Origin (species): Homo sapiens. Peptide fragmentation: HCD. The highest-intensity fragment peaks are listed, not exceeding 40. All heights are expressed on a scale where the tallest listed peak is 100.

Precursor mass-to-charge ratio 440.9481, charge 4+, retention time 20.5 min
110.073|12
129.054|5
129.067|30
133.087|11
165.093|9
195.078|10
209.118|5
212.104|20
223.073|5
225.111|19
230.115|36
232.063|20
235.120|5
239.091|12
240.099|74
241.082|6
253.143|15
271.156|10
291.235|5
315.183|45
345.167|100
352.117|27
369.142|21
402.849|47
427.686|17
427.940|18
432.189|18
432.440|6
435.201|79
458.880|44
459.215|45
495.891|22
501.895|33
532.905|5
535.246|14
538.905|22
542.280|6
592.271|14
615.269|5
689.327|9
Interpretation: EQEAPHEGGHPGSDSAR
How sure: 0.90
PTMs: none
Theoretical neutral mass: 1759.7510 Da
Error: +7.0 ppm
Share of listed intensity explained: 65%
Bonds covered: 7 of 16
Organism: Homo sapiens
Precursor neutral mass: 1759.763 Da
What each peak is: 110.073: imm. H, 230.115: a2, 235.120: int PH, 240.099: b2-H2O, 241.082: b2-NH3, 315.183: y3-H2O, 345.167: y7(2+), 369.142: b3-H2O, 402.849: y12(3+), 435.201: y13(3+), 458.880: y14(3+), 459.215: y14(3+) M+1, 501.895: y15(3+), 535.246: y5, 592.271: y6, 615.269: int PHEGGH, 689.327: y7